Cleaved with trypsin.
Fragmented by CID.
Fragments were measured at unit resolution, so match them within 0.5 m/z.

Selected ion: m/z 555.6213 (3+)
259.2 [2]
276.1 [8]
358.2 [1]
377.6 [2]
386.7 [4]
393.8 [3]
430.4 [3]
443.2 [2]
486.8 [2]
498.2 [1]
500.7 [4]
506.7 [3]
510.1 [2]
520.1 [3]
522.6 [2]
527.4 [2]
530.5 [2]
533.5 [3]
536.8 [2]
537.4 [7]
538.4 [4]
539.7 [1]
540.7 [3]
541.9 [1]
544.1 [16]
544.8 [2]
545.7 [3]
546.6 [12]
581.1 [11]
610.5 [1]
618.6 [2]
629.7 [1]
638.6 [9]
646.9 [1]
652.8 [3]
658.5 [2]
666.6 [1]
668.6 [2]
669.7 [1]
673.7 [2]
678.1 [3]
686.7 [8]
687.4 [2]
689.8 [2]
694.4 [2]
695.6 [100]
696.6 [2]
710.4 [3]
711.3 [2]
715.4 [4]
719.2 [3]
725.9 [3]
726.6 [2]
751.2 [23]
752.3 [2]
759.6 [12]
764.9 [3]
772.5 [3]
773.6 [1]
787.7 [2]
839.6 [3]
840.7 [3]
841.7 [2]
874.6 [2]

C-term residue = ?
Lysine, symbol K.

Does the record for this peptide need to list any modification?
None to report.

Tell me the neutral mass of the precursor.
That works out to 1663.842 Da: (m/z − 1.00728) × 3.

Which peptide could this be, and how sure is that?
- FQNDTSGELKDAVLK	very strong, 99%

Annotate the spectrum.
276.1 -> b2 | 393.8 -> y7²⁺ | 430.4 -> y4 | 486.8 -> y9²⁺ | 530.5 -> y10²⁺ | 581.1 -> y11²⁺ | 638.6 -> y12²⁺ | 695.6 -> y13²⁺ | 751.2 -> b14-H2O²⁺ or y14-NH3²⁺ | 759.6 -> y14²⁺

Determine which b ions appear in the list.
b2.

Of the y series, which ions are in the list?
y4, y7, y9, y10, y11, y12, y13 and y14.

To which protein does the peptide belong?
Probable CtpA-like serine protease (SAV1420, Q99U67), residues 240 to 254.